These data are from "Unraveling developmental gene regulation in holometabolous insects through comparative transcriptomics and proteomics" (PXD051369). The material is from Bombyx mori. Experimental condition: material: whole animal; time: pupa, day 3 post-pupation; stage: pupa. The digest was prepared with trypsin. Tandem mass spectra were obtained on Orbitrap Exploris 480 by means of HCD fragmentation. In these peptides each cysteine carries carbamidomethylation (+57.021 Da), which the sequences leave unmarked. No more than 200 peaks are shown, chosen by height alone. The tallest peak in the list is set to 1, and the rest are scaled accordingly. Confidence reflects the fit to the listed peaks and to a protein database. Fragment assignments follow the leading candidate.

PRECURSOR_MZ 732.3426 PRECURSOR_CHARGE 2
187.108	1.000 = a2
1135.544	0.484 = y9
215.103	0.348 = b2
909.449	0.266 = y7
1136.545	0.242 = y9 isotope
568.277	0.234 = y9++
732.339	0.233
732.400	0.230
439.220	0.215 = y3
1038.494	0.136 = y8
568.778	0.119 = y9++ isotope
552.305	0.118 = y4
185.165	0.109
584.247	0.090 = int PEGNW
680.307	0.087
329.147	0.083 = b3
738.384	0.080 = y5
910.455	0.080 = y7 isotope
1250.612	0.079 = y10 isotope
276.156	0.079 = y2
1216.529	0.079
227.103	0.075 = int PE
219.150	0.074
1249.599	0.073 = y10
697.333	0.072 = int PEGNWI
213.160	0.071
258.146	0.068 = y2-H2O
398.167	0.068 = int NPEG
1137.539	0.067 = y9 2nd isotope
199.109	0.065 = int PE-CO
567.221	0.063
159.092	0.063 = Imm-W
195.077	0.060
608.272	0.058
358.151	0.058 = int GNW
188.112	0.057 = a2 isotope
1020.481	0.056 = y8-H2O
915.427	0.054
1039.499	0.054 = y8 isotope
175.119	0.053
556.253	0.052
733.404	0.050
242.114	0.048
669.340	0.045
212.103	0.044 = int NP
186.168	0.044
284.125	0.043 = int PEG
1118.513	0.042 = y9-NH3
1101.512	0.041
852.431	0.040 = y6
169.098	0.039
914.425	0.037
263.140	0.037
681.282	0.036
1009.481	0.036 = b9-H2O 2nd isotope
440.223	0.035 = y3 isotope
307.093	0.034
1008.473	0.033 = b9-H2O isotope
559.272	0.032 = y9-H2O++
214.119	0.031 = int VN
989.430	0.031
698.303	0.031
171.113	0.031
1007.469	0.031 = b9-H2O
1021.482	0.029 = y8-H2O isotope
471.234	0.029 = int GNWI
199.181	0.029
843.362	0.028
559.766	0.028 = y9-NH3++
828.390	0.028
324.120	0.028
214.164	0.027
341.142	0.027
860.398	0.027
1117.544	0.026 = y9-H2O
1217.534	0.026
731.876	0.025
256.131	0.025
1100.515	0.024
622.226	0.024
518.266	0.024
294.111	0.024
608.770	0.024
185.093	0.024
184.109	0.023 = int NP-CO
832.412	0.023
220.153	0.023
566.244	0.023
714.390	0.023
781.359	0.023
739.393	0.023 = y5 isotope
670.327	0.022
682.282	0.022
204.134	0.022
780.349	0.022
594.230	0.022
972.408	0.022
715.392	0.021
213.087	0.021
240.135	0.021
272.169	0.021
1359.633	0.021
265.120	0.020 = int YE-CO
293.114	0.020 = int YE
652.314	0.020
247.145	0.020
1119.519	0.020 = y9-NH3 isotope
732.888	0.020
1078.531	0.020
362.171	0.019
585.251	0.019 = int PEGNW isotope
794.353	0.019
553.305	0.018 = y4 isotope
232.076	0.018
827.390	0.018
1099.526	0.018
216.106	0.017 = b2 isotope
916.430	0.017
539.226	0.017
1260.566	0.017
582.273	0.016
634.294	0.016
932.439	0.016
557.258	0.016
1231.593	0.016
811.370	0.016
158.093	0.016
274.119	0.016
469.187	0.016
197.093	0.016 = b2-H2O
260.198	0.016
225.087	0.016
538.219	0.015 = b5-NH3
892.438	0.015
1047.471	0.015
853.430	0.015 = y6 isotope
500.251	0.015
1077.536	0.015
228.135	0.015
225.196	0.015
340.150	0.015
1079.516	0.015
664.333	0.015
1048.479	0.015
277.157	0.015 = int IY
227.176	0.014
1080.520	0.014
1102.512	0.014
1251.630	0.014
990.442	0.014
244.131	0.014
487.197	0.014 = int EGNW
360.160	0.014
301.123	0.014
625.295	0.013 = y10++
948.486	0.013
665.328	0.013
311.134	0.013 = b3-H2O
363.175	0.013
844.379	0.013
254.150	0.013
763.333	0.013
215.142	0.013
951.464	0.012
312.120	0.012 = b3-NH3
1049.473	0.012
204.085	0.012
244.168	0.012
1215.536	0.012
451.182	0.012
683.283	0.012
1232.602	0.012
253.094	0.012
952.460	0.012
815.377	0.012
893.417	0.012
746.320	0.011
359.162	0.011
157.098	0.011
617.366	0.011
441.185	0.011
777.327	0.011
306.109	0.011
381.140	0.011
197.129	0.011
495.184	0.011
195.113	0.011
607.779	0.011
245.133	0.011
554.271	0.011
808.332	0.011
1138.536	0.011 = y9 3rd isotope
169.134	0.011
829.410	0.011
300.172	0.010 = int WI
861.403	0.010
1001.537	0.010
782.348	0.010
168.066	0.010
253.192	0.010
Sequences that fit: {"DVNPEGNWIYEK": "confident"}
Molecular formula: C66H94N16O22; Explained intensity: 59%; Cleavages seen: 9 of 11; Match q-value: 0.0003; Protein match: SHSP domain-containing protein (A0A8R1WFK8); Residues: 128-139; Measured neutral mass: 1462.671 Da